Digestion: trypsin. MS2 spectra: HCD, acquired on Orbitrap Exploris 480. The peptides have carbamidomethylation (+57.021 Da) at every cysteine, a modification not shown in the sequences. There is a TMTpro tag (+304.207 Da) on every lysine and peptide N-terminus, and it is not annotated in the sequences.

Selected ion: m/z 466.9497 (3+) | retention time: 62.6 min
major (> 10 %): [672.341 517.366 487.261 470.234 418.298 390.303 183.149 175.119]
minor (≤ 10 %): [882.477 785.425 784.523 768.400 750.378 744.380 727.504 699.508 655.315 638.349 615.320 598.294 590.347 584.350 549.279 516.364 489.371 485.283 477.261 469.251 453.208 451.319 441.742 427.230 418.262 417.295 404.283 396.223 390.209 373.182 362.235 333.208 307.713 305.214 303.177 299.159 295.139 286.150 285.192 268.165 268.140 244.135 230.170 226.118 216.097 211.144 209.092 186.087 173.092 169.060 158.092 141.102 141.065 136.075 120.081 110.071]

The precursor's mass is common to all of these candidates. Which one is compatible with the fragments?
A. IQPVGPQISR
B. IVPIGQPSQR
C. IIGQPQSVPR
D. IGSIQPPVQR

B = IVPIGQPSQR. The counts of b and y ions that match are 2 for A, 14 for B, 2 for C and 3 for D.

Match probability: 99%
Annotation: y1+ +R at 175.12 | y2+ +Q at 303.18 | y3+ +S at 390.21 | y4+ +P at 487.26 | y4++ at 244.14 | y5+ +Q at 615.32 | y6+ +G at 672.34 | y7+ +I at 785.43 | y8+ +P at 882.48 | y8++ at 441.74 | b1+ +I at 418.30 | b2+ +V at 517.37 | b4+ +PI at 727.50 | b5+ +G at 784.52 | y1-NH3+ at 158.09 | y2-NH3+ at 286.15 | y3-NH3+ at 373.18 | y4-H2O+ at 469.25 | y4-NH3+ at 470.23 | y5-NH3+ at 598.29 | y5-H2O++ at 299.16 | y6-NH3+ at 655.32 | y7-NH3+ at 768.40 | a1+ at 390.30 | a2+ at 489.37 | a4+ at 699.51 | int(PI-CO) at 183.15 | int(GQ) at 186.09 | int(PI) at 211.14 | int(SQ) at 216.10 | int(QP) at 226.12 | int(PIG) at 268.17 | int(PIGQ) at 396.22 | intact tag at 305.21